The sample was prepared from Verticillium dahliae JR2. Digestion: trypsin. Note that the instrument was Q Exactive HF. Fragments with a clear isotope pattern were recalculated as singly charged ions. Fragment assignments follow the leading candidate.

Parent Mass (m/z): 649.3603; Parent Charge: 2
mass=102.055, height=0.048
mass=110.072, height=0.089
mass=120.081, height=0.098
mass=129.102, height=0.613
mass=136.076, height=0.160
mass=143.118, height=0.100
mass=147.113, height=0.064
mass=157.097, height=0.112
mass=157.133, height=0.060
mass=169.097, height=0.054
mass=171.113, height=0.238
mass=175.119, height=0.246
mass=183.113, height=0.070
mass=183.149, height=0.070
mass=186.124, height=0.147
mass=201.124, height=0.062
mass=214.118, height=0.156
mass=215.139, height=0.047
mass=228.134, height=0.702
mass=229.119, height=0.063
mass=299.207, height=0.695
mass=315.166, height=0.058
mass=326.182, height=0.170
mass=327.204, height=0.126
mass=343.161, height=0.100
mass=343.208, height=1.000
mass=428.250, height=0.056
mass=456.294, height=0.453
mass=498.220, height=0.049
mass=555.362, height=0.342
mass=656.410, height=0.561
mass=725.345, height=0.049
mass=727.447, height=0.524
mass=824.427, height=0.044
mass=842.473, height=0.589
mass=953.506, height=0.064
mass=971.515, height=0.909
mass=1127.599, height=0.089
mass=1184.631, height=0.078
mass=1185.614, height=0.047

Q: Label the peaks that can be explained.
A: y(1) +R 175.119; y(3) +PA 343.208; y(4) +I 456.294; y(5) +V 555.362; y(6) +T 656.410; y(7) +A 727.447; y(8) +D 842.473; y(9) +E 971.515; y(11) +GV 1127.599; y(12) +G 1184.631; b(2) +LG 171.113; b(3) +G 228.134; b(4) +V 327.204; y(3)-17 326.182; y(9)-18 953.506; b(8)-18 725.345; a(2) 143.118; a(4) 299.207; int(GV-28) 129.102; int(GV) 157.097; int(PA) 169.097; int(TV-18) 183.113; int(TV) 201.124; int(GGV) 214.118; int(VE) 229.119; int(GGVE) 343.161; E immonium 102.055

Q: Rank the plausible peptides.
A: LGGVEDATVIPAR
Match probability: 99%